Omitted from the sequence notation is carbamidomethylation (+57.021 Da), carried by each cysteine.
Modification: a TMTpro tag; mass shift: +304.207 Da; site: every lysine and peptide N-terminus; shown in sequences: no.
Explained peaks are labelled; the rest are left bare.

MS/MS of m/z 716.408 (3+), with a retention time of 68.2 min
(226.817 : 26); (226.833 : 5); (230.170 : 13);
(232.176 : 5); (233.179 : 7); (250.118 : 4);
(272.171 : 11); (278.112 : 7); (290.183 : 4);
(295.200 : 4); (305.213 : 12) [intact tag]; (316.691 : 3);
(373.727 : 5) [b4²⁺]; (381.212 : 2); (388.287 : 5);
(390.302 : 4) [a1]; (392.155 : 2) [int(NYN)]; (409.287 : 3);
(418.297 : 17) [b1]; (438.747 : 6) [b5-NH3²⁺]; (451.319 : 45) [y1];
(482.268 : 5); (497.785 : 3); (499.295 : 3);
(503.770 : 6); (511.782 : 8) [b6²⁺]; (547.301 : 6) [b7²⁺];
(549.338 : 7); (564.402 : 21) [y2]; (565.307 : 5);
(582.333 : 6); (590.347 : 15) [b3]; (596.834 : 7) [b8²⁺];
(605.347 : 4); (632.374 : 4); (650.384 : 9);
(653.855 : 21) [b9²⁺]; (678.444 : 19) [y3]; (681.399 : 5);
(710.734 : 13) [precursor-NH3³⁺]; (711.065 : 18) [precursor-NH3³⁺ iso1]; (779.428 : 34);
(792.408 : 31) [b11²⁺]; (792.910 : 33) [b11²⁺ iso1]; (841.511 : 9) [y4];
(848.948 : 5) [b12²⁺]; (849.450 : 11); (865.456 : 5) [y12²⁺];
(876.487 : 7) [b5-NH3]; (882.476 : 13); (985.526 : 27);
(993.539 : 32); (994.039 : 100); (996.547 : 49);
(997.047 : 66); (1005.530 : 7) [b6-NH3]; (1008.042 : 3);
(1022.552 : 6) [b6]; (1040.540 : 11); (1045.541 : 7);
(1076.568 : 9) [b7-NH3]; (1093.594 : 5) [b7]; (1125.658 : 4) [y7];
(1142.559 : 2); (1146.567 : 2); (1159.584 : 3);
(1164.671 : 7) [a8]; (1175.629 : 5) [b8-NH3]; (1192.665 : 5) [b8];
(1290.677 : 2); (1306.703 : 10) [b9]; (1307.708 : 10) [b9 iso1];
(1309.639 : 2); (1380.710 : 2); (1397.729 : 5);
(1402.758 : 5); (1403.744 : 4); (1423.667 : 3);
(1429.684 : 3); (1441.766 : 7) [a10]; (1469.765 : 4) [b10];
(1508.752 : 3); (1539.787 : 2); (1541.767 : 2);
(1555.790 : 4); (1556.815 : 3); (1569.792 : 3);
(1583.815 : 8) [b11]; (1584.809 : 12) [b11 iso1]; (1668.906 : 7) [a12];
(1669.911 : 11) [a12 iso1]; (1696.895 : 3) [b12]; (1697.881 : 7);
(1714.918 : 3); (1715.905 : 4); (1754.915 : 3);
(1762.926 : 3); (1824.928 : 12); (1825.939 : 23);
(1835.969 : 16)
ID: LGDRFEAVNYNLK
Reliability: 99%
Modified residues: only the fixed ones
Share of listed intensity explained: 40%
Backbone bonds with an ion: 10 of 12
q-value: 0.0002
Protein's organism: Bdellovibrio bacteriovorus
Precursor neutral mass: 2146.202 Da
Stretches of unproven order: G2-D3, F5-E6

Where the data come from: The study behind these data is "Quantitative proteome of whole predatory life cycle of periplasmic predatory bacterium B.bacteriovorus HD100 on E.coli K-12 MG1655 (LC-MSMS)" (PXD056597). Derived from Bdellovibrio bacteriovorus HD100. The sample: strain: HD100 and K-12 MG1655; material: cell pellet; genotype: wild type; medium: Ca/HEPES buffer. Digestion enzyme: trypsin. The mass spectrometer was Orbitrap Fusion Lumos.